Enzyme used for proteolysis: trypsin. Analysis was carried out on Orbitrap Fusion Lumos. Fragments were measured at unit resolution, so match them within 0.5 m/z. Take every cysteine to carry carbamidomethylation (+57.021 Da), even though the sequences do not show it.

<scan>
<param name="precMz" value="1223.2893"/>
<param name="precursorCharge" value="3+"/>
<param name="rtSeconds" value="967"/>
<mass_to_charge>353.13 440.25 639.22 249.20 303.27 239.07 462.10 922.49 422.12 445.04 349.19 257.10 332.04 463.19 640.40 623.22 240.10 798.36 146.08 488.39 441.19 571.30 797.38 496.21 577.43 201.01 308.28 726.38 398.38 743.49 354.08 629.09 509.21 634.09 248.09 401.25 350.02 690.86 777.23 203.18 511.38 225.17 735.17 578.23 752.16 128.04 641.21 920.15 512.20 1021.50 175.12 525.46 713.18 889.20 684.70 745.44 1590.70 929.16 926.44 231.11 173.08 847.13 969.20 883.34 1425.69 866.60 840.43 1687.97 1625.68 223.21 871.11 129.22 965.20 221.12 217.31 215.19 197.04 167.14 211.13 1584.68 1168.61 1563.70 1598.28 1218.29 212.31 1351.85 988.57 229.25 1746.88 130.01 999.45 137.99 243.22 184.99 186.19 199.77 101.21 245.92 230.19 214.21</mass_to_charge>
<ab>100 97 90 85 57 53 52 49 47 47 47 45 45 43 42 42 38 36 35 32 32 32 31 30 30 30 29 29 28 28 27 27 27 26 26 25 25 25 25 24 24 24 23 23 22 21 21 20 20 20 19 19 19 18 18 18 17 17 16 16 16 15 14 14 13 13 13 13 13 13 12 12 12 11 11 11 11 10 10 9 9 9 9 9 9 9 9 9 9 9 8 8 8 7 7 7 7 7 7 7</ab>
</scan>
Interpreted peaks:
* 175.12 = y1 +R
* 303.27 = y3 +GA
* 440.25 = y4 +H
* 511.38 = y5 +A
* 639.22 = y6 +Q
* 726.38 = y7 +S
* 797.38 = y8 +A
* 1425.69 = y13
* 257.10 = b2 +QQ
* 422.12 = y4-18
* 1168.61 = y22-18^2
* 239.07 = b2-18
* 353.13 = b3-17
* 101.21 = a1
* 354.08 = b3-17 iso1
* 441.19 = y4 iso1
* 640.40 = y6 iso1
Putative peptide: QQLSSLITDLQSSISNLSQAKEELEQASQAHGAR
Chance of being right: 90%
Not ruled out: none
Chemical formula: C152H255N47O58 | Monoisotopic mass: 3666.8449 Da | Error: +0.3 ppm | Explained intensity: 30% | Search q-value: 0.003